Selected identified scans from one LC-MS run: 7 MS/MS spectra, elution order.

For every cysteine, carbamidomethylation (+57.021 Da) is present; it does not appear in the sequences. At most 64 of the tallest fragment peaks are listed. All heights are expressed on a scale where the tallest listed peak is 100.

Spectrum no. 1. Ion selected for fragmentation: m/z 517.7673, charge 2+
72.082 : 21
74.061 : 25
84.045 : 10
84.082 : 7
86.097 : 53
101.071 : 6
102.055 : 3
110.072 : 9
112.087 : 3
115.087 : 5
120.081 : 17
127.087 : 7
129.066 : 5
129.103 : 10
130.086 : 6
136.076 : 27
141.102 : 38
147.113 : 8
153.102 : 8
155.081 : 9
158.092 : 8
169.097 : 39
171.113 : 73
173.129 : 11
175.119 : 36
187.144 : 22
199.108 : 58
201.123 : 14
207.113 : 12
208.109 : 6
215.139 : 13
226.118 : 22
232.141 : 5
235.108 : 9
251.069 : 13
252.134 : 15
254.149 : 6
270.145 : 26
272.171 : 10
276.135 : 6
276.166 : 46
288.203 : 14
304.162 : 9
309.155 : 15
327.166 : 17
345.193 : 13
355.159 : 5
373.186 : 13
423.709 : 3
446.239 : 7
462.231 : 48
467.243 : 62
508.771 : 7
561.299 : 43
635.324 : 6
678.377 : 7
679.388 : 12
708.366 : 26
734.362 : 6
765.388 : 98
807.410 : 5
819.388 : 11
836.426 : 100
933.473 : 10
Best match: TPAGFVGETR (confidence 99%)
Modifications: none | Calculated mass: 1033.5193 Da | Precursor error: +0.8 ppm | Cleavages seen: 8 of 9 | Source protein: Lipoprotein (MXAN_5739, Q1D0E7)
Fragment assignments: y8 at 836.426; y7 at 765.388; a2 at 171.113; y9^2+ at 467.243; b2 at 199.108; y4 at 462.231; y2 at 276.166; y5 at 561.299; internal PA at 169.097; internal PA-28 at 141.102; y1 at 175.119; b3 at 270.145; y6 at 708.366; a1 at 74.061; internal PAG at 226.118; imm V at 72.082; imm F at 120.081; b4 at 327.166; b4-18 at 309.155; b3-18 at 252.134; internal PAGF at 373.186; imm E-18 at 84.045; y9 at 933.473; y1-17 at 158.092; internal AGF at 276.135; internal AG-28 at 101.071; internal AG at 129.066; imm E at 102.055; imm R-17 at 112.087

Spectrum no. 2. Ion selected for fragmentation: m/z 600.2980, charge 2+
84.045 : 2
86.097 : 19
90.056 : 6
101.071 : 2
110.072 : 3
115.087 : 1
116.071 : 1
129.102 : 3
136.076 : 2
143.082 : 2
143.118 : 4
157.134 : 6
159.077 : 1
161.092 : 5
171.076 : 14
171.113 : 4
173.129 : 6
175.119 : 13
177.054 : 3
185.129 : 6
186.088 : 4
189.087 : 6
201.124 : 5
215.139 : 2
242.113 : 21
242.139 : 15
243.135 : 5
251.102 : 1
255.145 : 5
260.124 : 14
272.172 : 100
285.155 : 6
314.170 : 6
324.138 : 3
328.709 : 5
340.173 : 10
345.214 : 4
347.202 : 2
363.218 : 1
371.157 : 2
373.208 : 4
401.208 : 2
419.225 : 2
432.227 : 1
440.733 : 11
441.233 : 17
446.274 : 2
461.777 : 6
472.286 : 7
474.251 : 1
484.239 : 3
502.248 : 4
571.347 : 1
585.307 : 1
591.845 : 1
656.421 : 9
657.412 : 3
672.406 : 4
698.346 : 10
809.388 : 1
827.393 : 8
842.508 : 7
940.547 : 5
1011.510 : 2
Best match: TSALEVPDDPR (confidence 99%)
Modifications: none | Calculated mass: 1198.5830 Da | Precursor error: -1.3 ppm | Cleavages seen: 6 of 10 | Source protein: Uncharacterized protein (MXAN_5697, Q1D0I8)
Fragment assignments: y2 at 272.172; b3-18 at 242.113; imm L/I at 86.097; b2-18 at 171.076; b3 at 260.124; y1 at 175.119; y6 at 698.346; y7 at 827.393; internal AL at 185.129; internal ALE at 314.170; internal AL-28 at 157.134; b2 at 189.087; internal LE at 243.135; y2-17 at 255.145; a2 at 161.092; b5 at 502.248; b4 at 373.208; a4 at 345.214; b5-18 at 484.239; internal LE-28 at 215.139; y9 at 1011.510; imm E-18 at 84.045; internal SA at 159.077

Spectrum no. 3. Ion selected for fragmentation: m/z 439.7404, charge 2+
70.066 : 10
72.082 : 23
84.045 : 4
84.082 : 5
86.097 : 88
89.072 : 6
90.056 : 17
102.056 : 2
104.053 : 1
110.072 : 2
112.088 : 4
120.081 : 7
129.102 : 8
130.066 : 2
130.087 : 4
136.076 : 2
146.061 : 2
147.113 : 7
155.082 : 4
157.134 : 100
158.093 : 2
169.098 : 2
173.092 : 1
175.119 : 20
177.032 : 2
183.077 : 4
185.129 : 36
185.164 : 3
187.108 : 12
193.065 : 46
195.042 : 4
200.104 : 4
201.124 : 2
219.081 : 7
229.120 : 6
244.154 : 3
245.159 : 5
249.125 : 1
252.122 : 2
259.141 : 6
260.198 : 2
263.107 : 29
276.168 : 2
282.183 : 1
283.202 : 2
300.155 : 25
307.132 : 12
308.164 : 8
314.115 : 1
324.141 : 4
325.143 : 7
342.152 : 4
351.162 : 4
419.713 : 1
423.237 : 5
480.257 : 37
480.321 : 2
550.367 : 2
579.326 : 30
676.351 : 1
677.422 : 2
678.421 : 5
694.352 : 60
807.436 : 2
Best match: ALDVGFTR (confidence 99%)
Modifications: none | Calculated mass: 877.4658 Da | Precursor error: +0.5 ppm | Cleavages seen: 7 of 7 | Source protein: Uncharacterized protein (MXAN_0910, Q1DDV2)
Fragment assignments: a2 at 157.134; imm L/I at 86.097; y6 at 694.352; y4 at 480.257; b2 at 185.129; y5 at 579.326; b3 at 300.155; imm V at 72.082; y1 at 175.119; imm F at 120.081; y2-17 at 259.141; internal LD at 229.120; y3 at 423.237; imm R-17 at 112.088; y1-17 at 158.093; internal LD-28 at 201.124; y2 at 276.168; y7 at 807.436; internal FT at 249.125

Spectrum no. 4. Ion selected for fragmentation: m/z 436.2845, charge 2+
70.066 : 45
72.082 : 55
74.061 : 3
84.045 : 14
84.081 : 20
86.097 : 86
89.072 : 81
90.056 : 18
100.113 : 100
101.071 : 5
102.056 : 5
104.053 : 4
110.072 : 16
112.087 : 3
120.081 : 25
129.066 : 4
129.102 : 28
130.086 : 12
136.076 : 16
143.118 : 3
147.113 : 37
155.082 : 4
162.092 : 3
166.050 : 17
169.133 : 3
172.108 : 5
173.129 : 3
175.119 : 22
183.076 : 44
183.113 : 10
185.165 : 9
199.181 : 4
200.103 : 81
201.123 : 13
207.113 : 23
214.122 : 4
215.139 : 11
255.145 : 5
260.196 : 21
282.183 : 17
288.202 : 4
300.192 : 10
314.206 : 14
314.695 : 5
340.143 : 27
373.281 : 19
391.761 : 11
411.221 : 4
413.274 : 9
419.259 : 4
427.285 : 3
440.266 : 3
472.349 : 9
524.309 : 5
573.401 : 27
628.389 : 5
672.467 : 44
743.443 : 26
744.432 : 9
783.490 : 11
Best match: AQVTVLLK (confidence 99%)
Modifications: none | Calculated mass: 870.5539 Da | Precursor error: +0.7 ppm | Cleavages seen: 6 of 7 | Source protein: Translation initiation factor IF-3 (infC, Q1DES4)
Fragment assignments: imm L/I at 86.097; b2 at 200.103; imm V at 72.082; b2-17 at 183.076; y6 at 672.467; y1 at 147.113; y1-18 at 129.102; y5 at 573.401; y2 at 260.196; imm K-17 at 84.081; y3 at 373.281; internal VTV-18 at 282.183; imm Q-17 at 84.045; internal TVL at 314.206; internal VT at 201.123; y1-17 at 130.086; y7-18^2+ at 391.761; internal VTV at 300.192; internal VT-18 at 183.113; internal VTVL at 413.274; y4 at 472.349; a2 at 172.108; imm Q at 101.071; imm T at 74.061; internal VT-28 at 173.129

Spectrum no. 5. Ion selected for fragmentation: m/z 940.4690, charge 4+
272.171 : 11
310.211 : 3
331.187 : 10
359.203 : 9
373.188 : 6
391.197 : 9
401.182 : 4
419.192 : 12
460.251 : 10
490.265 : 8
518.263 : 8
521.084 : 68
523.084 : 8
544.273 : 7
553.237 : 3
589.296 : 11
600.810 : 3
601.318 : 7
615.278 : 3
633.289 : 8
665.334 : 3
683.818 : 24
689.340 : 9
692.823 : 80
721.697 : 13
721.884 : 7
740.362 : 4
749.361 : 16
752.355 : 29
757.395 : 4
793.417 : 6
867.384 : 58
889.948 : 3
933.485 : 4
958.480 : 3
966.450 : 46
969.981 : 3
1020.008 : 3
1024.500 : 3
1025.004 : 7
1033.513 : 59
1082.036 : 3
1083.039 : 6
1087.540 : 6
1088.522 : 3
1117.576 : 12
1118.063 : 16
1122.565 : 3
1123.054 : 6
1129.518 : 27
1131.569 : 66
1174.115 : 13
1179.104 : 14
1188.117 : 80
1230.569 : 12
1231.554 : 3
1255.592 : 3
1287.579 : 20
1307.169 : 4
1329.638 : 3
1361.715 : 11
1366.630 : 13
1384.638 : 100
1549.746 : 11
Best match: KKQDTTGQAEIELAAGHTGEPVLPGTYVDYETSPR (confidence 99%)
Modifications: none | Calculated mass: 3757.8435 Da | Precursor error: +0.9 ppm | Cleavages seen: 21 of 34 | Source protein: Cyclic nucleotide-binding domain protein (MXAN_6248, Q1CYZ6)
Fragment assignments: y12 at 1384.638; b23^2+ at 1188.117; y12^2+ at 692.823; b22^2+ at 1131.569; b20^2+ at 1033.513; y7 at 867.384; y8 at 966.450; y6 at 752.355; y9 at 1129.518; y12-18^2+ at 683.818; y11 at 1287.579; y13^2+ at 749.361; b23-18^2+ at 1179.104; y12-18 at 1366.630; b21^3+ at 721.697; internal PGTY at 419.192; y10 at 1230.569; y2 at 272.171; y5 at 589.296; y4 at 460.251; b20^3+ at 689.340; y3 at 359.203; internal PGTYVD at 633.289; internal PGTYV at 518.263; b20-17^2+ at 1025.004; b10^2+ at 544.273; b13^2+ at 721.884; b10 at 1087.540; b22-17^2+ at 1123.054; b14^2+ at 757.395; b26-17^2+ at 1307.169; y13-18^2+ at 740.362; b11^2+ at 600.810; b17^2+ at 889.948; b12^2+ at 665.334; b9 at 958.480; b21^2+ at 1082.036; b22-18^2+ at 1122.565; b20-18^2+ at 1024.500; internal PVL at 310.211

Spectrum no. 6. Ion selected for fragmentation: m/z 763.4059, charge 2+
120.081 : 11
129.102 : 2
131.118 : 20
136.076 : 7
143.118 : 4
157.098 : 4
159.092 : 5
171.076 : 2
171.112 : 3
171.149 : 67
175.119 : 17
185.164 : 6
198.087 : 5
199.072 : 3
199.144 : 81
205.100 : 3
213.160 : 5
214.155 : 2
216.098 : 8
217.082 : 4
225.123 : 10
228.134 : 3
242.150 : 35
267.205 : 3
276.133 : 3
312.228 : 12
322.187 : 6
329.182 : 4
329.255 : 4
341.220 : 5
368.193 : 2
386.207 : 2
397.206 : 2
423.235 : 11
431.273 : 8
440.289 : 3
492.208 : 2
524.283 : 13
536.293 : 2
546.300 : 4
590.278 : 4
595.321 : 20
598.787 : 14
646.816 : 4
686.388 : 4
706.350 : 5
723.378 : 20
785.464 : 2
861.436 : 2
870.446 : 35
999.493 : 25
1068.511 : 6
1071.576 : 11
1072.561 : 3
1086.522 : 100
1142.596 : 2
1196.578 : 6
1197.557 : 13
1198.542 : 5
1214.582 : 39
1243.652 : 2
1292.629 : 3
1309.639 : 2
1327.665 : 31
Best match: VVLQSEFQATTFR (confidence 99%)
Modifications: none | Calculated mass: 1524.7936 Da | Precursor error: +2.4 ppm | Cleavages seen: 11 of 12 | Source protein: PilO (pilO, Q306N4)
Fragment assignments: y9 at 1086.522; b2 at 199.144; a2 at 171.149; y10 at 1214.582; y7 at 870.446; internal LQ at 242.150; y11 at 1327.665; y8 at 999.493; y5 at 595.321; y6 at 723.378; y1 at 175.119; y10-18^2+ at 598.787; y10-17 at 1197.557; y4 at 524.283; b3 at 312.228; imm F at 120.081; y3 at 423.235; internal QS at 216.098; y2 at 322.187; y9-18 at 1068.511; y10-18 at 1196.578; internal VL-28 at 185.164; internal VLQ at 341.220; internal VL at 213.160; internal QS-18 at 198.087; y6-17 at 706.350; internal LQS at 329.182; internal SE at 217.082; b4 at 440.289; internal FQ at 276.133; internal SE-18 at 199.072; internal LQ-28 at 214.155; internal QSEF at 492.208

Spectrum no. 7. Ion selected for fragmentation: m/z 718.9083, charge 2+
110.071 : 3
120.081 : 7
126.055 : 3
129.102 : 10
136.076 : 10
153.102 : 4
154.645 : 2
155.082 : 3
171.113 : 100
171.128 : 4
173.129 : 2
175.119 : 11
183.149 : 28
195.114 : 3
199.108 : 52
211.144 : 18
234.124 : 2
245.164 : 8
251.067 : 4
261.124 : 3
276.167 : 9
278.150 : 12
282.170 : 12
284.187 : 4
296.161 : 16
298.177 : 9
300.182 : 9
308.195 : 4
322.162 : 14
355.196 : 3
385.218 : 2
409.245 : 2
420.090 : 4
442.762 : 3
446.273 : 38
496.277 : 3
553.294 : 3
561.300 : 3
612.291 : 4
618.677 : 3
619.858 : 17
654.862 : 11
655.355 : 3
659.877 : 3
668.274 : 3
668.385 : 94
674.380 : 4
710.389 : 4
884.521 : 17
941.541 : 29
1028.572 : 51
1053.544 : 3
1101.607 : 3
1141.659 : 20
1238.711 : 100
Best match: TPPLSGPILDGITR (confidence 99%)
Modifications: none | Calculated mass: 1435.8035 Da | Precursor error: -1.0 ppm | Cleavages seen: 11 of 13 | Source protein: Branched-chain-amino-acid aminotransferase (ilvE, Q1D827)
Fragment assignments: a2 at 171.113; y12 at 1238.711; y13^2+ at 668.385; b2 at 199.108; y10 at 1028.572; y4 at 446.273; y9 at 941.541; internal PL-28 at 183.149; y11 at 1141.659; internal PL at 211.144; y8 at 884.521; y12^2+ at 619.858; b3 at 296.161; b3-18 at 278.150; y1 at 175.119; y2 at 276.167; internal PLS at 298.177; p-17^2+ at 710.389; y6 at 674.380; internal PPL at 308.195; b5 at 496.277; internal PLSG at 355.196; y8^2+ at 442.762; internal GP at 155.082; internal PP at 195.114; y5 at 561.300; b6 at 553.294; y13-17^2+ at 659.877; b4 at 409.245

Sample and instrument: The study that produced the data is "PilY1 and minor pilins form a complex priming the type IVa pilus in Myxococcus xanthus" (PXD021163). The sample comes from Myxococcus xanthus DK 1622. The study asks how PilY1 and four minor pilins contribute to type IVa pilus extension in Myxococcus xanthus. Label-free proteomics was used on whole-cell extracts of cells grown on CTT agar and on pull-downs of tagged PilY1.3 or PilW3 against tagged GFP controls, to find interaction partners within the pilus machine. The sample: strain: DK1622 derivative. The protease used was trypsin. Note that the instrument was Q Exactive.